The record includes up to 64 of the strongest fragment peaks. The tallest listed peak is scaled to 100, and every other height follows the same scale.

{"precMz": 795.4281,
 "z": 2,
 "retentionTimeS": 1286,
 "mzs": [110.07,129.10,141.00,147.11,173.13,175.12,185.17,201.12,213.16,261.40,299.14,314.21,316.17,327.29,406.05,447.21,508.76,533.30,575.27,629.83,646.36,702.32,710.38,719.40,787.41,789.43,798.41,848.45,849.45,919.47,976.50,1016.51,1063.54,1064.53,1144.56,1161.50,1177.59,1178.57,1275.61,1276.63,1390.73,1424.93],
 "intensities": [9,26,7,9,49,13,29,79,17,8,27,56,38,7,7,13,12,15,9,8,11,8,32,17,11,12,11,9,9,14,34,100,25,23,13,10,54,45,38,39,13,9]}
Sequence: TVLVNSGAESVESAVK
ID confidence: 99%
Precursor mass error: +6.8 ppm
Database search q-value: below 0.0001
From protein: 4-aminobutyrate aminotransferase (DEACI_2788, A0A8S0WAF0)
Neutral mass: 1588.842 Da
Peak annotations: 129.10 -> y(1)-H2O, 147.11 -> y(1), 173.13 -> a(2), 185.17 -> int VL-CO, 201.12 -> b(2), 213.16 -> int VL, 314.21 -> b(3), 533.30 -> y(5), 629.83 -> y(13)-H2O++, 719.40 -> y(7), 848.45 -> y(8), 849.45 -> y(8) isotope, 919.47 -> y(9), 976.50 -> y(10), 1063.54 -> y(11), 1177.59 -> y(12), 1276.63 -> y(13)

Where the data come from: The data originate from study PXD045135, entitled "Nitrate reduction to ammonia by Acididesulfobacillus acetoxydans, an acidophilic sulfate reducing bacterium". The specimen is from Acididesulfobacillus acetoxydans. Digest: trypsin. Recorded with HCD fragmentation (instrument: Orbitrap Exploris 480).